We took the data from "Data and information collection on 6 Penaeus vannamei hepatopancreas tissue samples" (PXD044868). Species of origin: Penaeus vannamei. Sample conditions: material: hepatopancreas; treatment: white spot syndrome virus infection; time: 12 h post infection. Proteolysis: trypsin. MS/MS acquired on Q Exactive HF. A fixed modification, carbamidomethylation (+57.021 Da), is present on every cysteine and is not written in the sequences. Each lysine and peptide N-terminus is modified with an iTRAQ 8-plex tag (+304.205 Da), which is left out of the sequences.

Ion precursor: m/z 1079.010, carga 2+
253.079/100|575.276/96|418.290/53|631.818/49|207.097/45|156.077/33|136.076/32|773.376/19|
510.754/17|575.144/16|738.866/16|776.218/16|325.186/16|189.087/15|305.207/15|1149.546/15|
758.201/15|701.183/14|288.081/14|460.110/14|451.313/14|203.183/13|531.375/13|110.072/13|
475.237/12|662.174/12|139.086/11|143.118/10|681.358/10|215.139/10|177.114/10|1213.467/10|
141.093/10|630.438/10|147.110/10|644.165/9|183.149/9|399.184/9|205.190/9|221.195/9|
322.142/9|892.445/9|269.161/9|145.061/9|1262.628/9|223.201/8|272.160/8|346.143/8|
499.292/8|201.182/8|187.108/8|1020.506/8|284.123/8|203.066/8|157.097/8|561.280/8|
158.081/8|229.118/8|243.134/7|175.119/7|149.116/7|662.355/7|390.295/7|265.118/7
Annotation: {"499.292": "b2 +GH", "662.355": "b3 +Y", "892.445": "b5 +TE", "1020.506": "b7 +GA", "1149.546": "b8 +E", "575.276": "b8++", "1262.628": "b9 +L", "631.818": "b9++", "681.358": "b10++ +V", "738.866": "b11++ +D", "346.143": "y3-H2O", "773.376": "b12-H2O++", "110.072": "imm(H)", "136.076": "imm(Y)"}
Candidate: GHYTEGAELVDSVMDVM (prob. 0.99)
Backbone bonds with an ion: 8 of 16 | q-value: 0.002 | Termini: one end was not made by the enzyme | Residues the ladder does not order: G1-H2, T4-E5, G6-A7, S12-M17